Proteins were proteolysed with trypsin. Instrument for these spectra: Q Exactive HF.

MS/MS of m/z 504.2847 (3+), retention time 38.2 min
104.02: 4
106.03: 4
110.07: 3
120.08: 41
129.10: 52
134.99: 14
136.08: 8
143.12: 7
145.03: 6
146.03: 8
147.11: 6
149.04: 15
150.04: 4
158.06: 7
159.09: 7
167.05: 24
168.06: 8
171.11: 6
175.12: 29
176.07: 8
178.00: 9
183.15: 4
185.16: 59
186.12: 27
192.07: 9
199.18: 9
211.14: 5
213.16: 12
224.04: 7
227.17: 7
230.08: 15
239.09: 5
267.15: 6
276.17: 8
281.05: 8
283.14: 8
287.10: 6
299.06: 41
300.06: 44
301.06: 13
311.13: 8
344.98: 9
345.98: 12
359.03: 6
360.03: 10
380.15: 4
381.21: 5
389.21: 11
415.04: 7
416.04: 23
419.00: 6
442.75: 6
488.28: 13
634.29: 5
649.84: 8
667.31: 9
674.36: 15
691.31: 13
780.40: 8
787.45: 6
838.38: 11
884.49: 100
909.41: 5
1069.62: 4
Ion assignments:
immonium W	159.09
y1	175.12
a2	185.16
b2	213.16
NDG internal	287.10
y3	389.21
y7^2	442.75
y4	488.28
y11^2	649.84
y5	674.36
y6	787.45
y7	884.49
y9	1069.62
Putative peptide: LVNDGKPLWVVDR
Conf.: 99%
Close rivals: none in contention
Modified residues: none; Error: +1.3 ppm; Matched intensity: 32%; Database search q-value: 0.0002; Observed mass: 1509.832 Da; Order taken from the database: L1-V2, N3-D4, G5-K6, V11-D12